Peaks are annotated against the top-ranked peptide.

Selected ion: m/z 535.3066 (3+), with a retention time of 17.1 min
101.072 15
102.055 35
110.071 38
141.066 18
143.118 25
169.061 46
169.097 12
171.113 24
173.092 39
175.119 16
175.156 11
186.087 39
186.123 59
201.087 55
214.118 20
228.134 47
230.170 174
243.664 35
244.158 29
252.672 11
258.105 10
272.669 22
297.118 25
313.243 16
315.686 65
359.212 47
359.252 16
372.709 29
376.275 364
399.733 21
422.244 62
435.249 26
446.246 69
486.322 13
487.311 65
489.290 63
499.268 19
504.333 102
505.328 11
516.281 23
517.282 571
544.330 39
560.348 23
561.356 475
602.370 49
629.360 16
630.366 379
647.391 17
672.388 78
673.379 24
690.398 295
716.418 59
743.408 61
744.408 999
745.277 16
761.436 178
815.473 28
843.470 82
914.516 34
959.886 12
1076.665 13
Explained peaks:
376.275,y1
504.333,y2
252.672,y2^2
561.356,y3
690.398,y4
761.436,y5
359.212,b1
446.246,b2
517.282,b3
630.366,b4
744.408,b5
843.470,b6
914.516,b7
359.252,y1-NH3
486.322,y2-H2O
487.311,y2-NH3
244.158,y2-NH3^2
272.669,y3-NH3^2
672.388,y4-H2O
372.709,y5-NH3^2
422.244,y6-NH3^2
499.268,b3-H2O
489.290,a3
602.370,a4
716.418,a5
143.118,internal-VA-CO
171.113,internal-VA
173.092,internal-AE-CO
186.087,internal-GQ
186.123,internal-NV-CO
201.087,internal-AE
214.118,internal-NV
228.134,internal-IN
101.072,Q immonium
102.055,E immonium
230.170,cleaved tag
Candidate sequences: {"[TMT6plex]-ESAINVAEGQK[TMT6plex]": "confident, 99%"}
Modified residues: a TMT 6/10/11-plex tag on the N-terminus and a TMT 6/10/11-plex tag on K11
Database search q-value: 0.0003
Protein match: Stomatin-like protein 2, mitochondrial (STOML2, A0A8V0YBI3)
Protein positions: 217-227
Taxon: Gallus gallus
Precursor neutral mass: 1602.898 Da
Stretches of unproven order: none

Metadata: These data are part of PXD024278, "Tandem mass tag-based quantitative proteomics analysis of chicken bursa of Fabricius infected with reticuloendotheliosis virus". Organism: Gallus gallus. The proteins underwent trypsin digestion. For these measurements the instrument was Q Exactive Plus and fragmentation was done by HCD.